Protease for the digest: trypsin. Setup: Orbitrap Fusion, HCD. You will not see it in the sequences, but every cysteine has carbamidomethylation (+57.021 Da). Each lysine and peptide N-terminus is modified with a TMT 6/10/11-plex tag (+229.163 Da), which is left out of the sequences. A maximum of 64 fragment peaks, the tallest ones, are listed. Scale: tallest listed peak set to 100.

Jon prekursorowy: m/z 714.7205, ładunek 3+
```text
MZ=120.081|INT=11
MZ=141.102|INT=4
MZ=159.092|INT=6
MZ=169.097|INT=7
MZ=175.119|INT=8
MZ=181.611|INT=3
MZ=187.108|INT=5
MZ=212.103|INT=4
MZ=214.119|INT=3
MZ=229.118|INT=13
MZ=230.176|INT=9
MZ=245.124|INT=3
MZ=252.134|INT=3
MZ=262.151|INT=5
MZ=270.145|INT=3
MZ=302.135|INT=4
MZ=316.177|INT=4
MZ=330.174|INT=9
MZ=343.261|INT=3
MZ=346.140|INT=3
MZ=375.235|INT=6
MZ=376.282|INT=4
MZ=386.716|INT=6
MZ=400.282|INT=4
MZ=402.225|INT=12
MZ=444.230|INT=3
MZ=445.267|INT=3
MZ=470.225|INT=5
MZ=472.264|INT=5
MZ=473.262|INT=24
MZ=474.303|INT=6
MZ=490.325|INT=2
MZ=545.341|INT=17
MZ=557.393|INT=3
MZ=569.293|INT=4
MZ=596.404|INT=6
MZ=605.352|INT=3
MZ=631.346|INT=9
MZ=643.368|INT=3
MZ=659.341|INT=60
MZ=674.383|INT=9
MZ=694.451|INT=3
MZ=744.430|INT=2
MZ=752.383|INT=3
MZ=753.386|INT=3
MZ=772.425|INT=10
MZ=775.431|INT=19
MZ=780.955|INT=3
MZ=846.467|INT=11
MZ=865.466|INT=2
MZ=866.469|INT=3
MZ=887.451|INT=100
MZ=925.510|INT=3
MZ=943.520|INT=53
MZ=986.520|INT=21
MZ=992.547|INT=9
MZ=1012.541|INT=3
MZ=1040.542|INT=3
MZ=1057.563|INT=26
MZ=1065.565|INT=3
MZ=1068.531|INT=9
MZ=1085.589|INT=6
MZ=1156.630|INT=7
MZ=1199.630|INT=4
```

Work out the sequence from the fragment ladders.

Precursor m/z 714.7205, charge 3+, neutral mass 2141.140 Da.

Starting from water plus a proton (19.018), the y series reads from the C-terminus:
y1 175.119: +156.101 = R
y2 262.151: +87.032 = S
y3 375.235: +113.084 = L/I
y4 474.303: +99.068 = V
y5 545.341: +71.038 = A
y6 674.383: +129.042 = E
y7 775.431: +101.048 = T
y8 846.467: +71.036 = A
y9 943.520: +97.053 = P
y10 1057.563: +114.043 = N
y11 1156.630: +99.067 = V
Difference between MH+ and the last y ion: 985.52 = a gap that this step does not resolve

Here is the b series, read from the N-terminus and starting from a proton (1.007):
b? 659.341: +658.334 = a gap that this step does not resolve
b? 772.425: +113.084 = L/I
b? 887.451: +115.026 = D
b? 986.520: +99.069 = V
b? 1085.589: +99.069 = V
b? 1199.630: +114.041 = N

Putting the steps together: (658.334 Da)LDVVNPATEAVLSR. This is not a full sequence. L is written for L/I.

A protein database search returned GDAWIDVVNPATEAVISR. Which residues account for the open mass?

The gap of 658.334 is [+229.1629]-GDAW, calculated 658.328.
The whole peptide comes to 2141.132 Da, against 2141.140 measured.

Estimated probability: 99%
Fragment matches: {"internal-PA-28": 141.102, "W immonium": 159.092, "internal-PA": 169.097, "y1": 175.119, "internal-NP": 212.103, "internal-VN": 214.119, "internal-ID": 229.118, "y2-17": 245.124, "internal-PAT-18": 252.134, "y2": 262.151, "internal-PAT": 270.145, "internal-ATE": 302.135, "y3": 375.235, "internal-PATEA": 470.225, "y9(2+)": 472.264, "y4": 474.303, "y5": 545.341, "internal-PATEAV": 569.293, "b4": 659.341, "y6": 674.383, "b5": 772.425, "y7": 775.431, "y8": 846.467, "b6": 887.451, "y9-18": 925.510, "y9": 943.520, "b7": 986.520, "y10-17": 1040.542, "y10": 1057.563, "b8": 1085.589, "y11": 1156.630, "b9": 1199.630}